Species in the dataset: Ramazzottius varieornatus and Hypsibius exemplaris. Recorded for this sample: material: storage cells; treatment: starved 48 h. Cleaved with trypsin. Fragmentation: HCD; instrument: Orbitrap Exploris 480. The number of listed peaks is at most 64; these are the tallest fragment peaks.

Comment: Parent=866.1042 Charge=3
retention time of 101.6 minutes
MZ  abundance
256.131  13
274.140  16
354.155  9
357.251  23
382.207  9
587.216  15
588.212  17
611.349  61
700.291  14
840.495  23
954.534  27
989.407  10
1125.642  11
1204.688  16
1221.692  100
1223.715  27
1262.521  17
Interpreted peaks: 1221.692 y12 | 611.349 y12(2+) | 954.534 y9 | 357.251 y3 | 840.495 y8 | 1262.521 b12 | 274.140 b3 | 587.216 int. PMDNE | 256.131 b3-H2O | 382.207 int. PGIN
Peptide call: SSVIDSSPMDNEIPGINGQANLPLK (0.90)
Molecular formula: C110H182N30O40S
Precursor mass error: +2.2 ppm
Protein match: Uncharacterized protein (RvY_16530-1, A0A1D1W563)
Position in protein: 40-64
Observed mass: 2595.291 Da
Order taken from the database: S1-V3, I4-E12, P14-I16, G18-L22, P23-K25